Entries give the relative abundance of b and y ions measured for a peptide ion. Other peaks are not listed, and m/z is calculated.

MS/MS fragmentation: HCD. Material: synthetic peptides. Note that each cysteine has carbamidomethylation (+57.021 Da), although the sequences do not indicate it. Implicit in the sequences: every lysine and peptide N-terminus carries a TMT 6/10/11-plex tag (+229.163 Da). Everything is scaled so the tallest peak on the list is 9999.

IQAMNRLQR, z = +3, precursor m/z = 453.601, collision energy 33
(175.119 9999) "y1"
(286.685 674) "y4^2+"
(303.178 1798) "y2"
(343.254 3034) "b1"
(416.262 3484) "y3"
(444.745 899) "y7^2+"
(471.313 5956) "b2"
(472.271 3596) "b6^2+"
(508.775 3371) "y8^2+"
(528.813 1573) "b7^2+"
(542.350 8427) "b3"
(592.842 6406) "b8^2+"
(673.390 1798) "b4"

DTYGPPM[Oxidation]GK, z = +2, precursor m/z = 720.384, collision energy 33
(339.196 200) "y4^2+"
(345.197 7597) "b1"
(376.276 1800) "y1"
(387.723 1999) "y5^2+"
(416.233 600) "y6^2+"
(433.297 3100) "y2"
(446.245 5497) "b2"
(497.765 100) "y7^2+"
(580.333 500) "y3"
(609.308 7099) "b3"
(666.330 9999) "b4"
(677.385 1500) "y4"
(763.382 1500) "b5"
(774.438 3401) "y5"
(831.460 3300) "y6"
(860.435 200) "b6"
(994.523 900) "y7"
(1007.471 300) "b7"
(1095.571 1000) "y8"

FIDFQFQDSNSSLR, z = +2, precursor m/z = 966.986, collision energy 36
(175.119 3174) "y1"
(288.203 476) "y2"
(375.235 476) "y3"
(377.239 7143) "b1"
(462.267 476) "y4"
(490.323 2697) "b2"
(576.310 476) "y5"
(605.350 9999) "b3"
(663.342 8568) "y6"
(752.418 1904) "b4"
(778.369 793) "y7"
(880.477 3967) "b5"
(906.428 793) "y8"
(1027.545 1745) "b6"
(1053.496 1904) "y9"
(1155.604 793) "b7"
(1181.555 1111) "y10"
(1270.631 1904) "b8"
(1328.623 4919) "y11"
(1357.663 317) "b9"
(1443.650 2221) "y12"
(1556.734 1269) "y13"
(1558.738 476) "b11"
(1758.854 476) "b13"

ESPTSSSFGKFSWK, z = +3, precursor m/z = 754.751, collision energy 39
(359.213 9999) "b1"
(376.276 6401) "y1"
(446.245 6601) "b2"
(543.298 100) "b3"
(562.355 2800) "y2"
(577.360 700) "y5^2+"
(605.871 1400) "y6^2+"
(644.345 1100) "b4"
(649.387 3401) "y3"
(679.405 900) "y7^2+"
(722.921 900) "y8^2+"
(731.377 1100) "b5"
(733.898 1700) "b10^2+"
(766.437 700) "y9^2+"
(796.456 2800) "y4"
(807.432 700) "b11^2+"
(809.953 900) "y10^2+"
(818.409 700) "b6"
(850.948 800) "b12^2+"
(860.477 500) "y11^2+"
(905.441 900) "b7"
(909.004 2099) "y12^2+"
(952.520 1700) "y13^2+"
(1109.531 500) "b9"
(1210.735 400) "y6"
(1357.803 300) "y7"
(1444.835 100) "y8"

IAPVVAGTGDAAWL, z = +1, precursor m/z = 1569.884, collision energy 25
(343.254 2099) "b1"
(414.291 5200) "b2"
(511.344 300) "b3"
(610.413 3999) "b4"
(709.481 6899) "b5"
(780.518 7201) "b6"
(790.373 600) "y8"
(837.540 1800) "b7"
(861.410 900) "y9"
(938.587 2900) "b8"
(960.479 300) "y10"
(995.609 1000) "b9"
(1110.636 8197) "b10"
(1156.600 3100) "y12"
(1181.673 5000) "b11"
(1227.637 2500) "y13"
(1252.710 9999) "b12"
(1438.789 7099) "b13"

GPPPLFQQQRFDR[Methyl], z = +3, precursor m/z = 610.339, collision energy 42
(189.135 7900) "y1"
(226.119 800) "y3^2+"
(287.192 9999) "b1"
(304.162 500) "y2"
(384.244 7900) "b2"
(451.230 900) "y3"
(481.297 500) "b3"
(569.791 300) "y8^2+"
(626.333 200) "y9^2+"
(674.860 600) "y10^2+"
(691.434 3798) "b5"
(723.386 1000) "y11^2+"
(771.912 800) "y12^2+"
(820.941 800) "b12^2+"
(966.561 200) "b7"
(1348.712 100) "y10"

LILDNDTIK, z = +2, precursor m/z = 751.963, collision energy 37
(343.254 9999) "b1"
(376.276 6899) "y1"
(456.338 6401) "b2"
(489.360 1999) "y2"
(569.422 2199) "b3"
(590.407 5698) "y3"
(684.449 5400) "b4"
(705.434 1100) "y4"
(798.492 800) "b5"
(819.477 3601) "y5"
(913.519 3899) "b6"
(934.504 2300) "y6"
(1014.567 1700) "b7"
(1047.588 2700) "y7"
(1127.651 800) "b8"
(1160.672 1899) "y8"

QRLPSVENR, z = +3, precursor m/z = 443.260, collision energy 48
(175.119 9999) "y1"
(257.669 7260) "b2^2+"
(289.162 9472) "y2"
(314.211 947) "b3^2+"
(351.182 421) "y6^2+"
(358.229 9579) "b1"
(362.737 632) "b4^2+"
(406.253 3264) "b5^2+"
(418.204 1684) "y3"
(455.787 526) "b6^2+"
(485.775 211) "y8^2+"
(514.330 421) "b2"
(517.273 1684) "y4"
(520.309 211) "b7^2+"
(577.330 211) "b8^2+"
(604.305 3684) "y5"
(701.358 4106) "y6"
(811.499 316) "b5"
(814.442 737) "y7"

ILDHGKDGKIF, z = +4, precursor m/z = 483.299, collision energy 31
(166.086 500) "y1"
(279.170 200) "y2"
(343.254 800) "b1"
(354.716 3501) "b4^2+"
(374.906 1600) "b6^3+"
(383.226 1300) "b5^2+"
(413.248 6098) "b7^3+"
(432.255 1100) "b8^3+"
(453.943 3100) "y8^3+"
(456.338 500) "b2"
(492.285 200) "y9^3+"
(529.980 300) "y10^3+"
(551.341 1700) "b9^3+"
(571.365 7797) "b3"
(583.371 1500) "y6^2+"
(589.036 400) "b10^3+"
(611.882 9999) "y7^2+"
(619.369 300) "b7^2+"
(636.428 300) "y3"
(680.411 400) "y8^2+"
(693.450 2099) "y4"
(708.424 200) "b4"
(737.925 300) "y9^2+"
(808.477 900) "y5"

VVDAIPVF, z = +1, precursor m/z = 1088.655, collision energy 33
(265.155 100) "y2"
(329.239 1999) "b1"
(362.207 500) "y3"
(428.307 1100) "b2"
(543.334 6201) "b3"
(614.371 9999) "b4"
(727.455 4799) "b5"
(824.508 200) "b6"

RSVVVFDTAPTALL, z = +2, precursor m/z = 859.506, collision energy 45
(132.102 200) "y1"
(245.186 700) "y2"
(386.271 1300) "b1"
(473.303 300) "b2"
(516.806 9999) "b7^2+"
(567.329 1999) "b8^2+"
(572.372 500) "b3"
(602.848 600) "b9^2+"
(671.440 1200) "b4"
(770.509 1200) "b5"
(917.577 500) "b6"
(1032.604 4199) "b7"
(1133.652 800) "b8"
(1204.689 500) "b9"

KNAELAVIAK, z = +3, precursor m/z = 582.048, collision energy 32
(280.702 100) "y3^2+"
(294.218 200) "b1^2+"
(351.239 400) "b2^2+"
(376.276 1899) "y1"
(386.758 700) "b3^2+"
(447.313 4799) "y2"
(451.279 5698) "b4^2+"
(507.821 5000) "b5^2+"
(543.340 9999) "b6^2+"
(560.397 5097) "y3"
(587.428 100) "b1"
(592.874 7099) "b7^2+"
(649.416 1999) "b8^2+"
(659.465 2500) "y4"
(684.934 700) "b9^2+"
(730.502 2099) "y5"
(843.586 900) "y6"
(901.551 500) "b4"
(972.629 300) "y7"
(1014.635 300) "b5"
(1043.666 100) "y8"
(1085.672 600) "b6"
(1157.709 100) "y9"
(1184.740 500) "b7"
(1297.824 200) "b8"

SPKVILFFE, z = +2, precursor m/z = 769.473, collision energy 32
(148.060 200) "y1"
(295.129 1200) "y2"
(317.202 1400) "b1"
(435.794 1700) "b4^2+"
(442.197 200) "y3"
(492.336 5200) "b5^2+"
(548.878 9301) "b6^2+"
(622.413 9999) "b7^2+"
(695.947 4299) "b8^2+"
(771.513 200) "b3"
(870.581 400) "b4"
(983.665 600) "b5"
(1096.749 600) "b6"
(1221.745 700) "y8"
(1243.818 300) "b7"

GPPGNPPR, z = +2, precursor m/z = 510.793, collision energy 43
(175.119 1999) "y1"
(272.172 700) "y2"
(287.192 4799) "b1"
(367.701 500) "y7^2+"
(369.224 4099) "y3"
(384.244 2500) "b2"
(483.267 400) "y4"
(538.319 3401) "b4"
(540.289 400) "y5"
(637.342 1999) "y6"
(652.362 9999) "b5"
(734.394 2700) "y7"
(749.414 400) "b6"